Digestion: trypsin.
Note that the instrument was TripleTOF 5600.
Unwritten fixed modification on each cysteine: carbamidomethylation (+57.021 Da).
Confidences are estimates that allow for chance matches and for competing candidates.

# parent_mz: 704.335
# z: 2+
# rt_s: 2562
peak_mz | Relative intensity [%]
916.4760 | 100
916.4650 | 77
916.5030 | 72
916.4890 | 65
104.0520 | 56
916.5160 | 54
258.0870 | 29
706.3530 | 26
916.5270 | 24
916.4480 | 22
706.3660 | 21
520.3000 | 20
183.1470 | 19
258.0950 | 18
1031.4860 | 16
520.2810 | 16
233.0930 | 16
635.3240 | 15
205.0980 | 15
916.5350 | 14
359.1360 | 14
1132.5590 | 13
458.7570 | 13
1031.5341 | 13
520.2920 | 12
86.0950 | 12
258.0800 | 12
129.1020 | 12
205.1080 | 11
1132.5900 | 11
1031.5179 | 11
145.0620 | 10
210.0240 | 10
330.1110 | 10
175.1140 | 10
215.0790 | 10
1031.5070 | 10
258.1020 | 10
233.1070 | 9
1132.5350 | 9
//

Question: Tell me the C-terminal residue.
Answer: It is arginine (R).

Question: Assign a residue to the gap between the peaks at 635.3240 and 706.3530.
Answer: The gap amounts to 71.0290; the matching residue is alanine (A) at residue mass 71.0371.

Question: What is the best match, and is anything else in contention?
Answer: [Carbamyl]-TMTDPIADMLTR [highly likely, 90%]

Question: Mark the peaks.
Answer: y8 (916.49), M immonium (104.05), b2-H2O (258.09), y6 (706.35), y5 (635.32), b3-H2O (359.14), y10 (1132.56), y8++ (458.76), y4 (520.29), L/I immonium (86.10), y9 (1031.52), b1 (145.06)

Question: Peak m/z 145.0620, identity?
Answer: m/z 145.0620 is identified as b1, representing the first residue (T), charge 1+.

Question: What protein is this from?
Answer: Small ribosomal subunit protein uS8 (rpsH, A0ABM9GR72), residues 2 to 13.

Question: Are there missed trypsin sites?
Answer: Missed sites: 0.

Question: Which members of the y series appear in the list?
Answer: y4, y5, y6, y8, y9 and y10.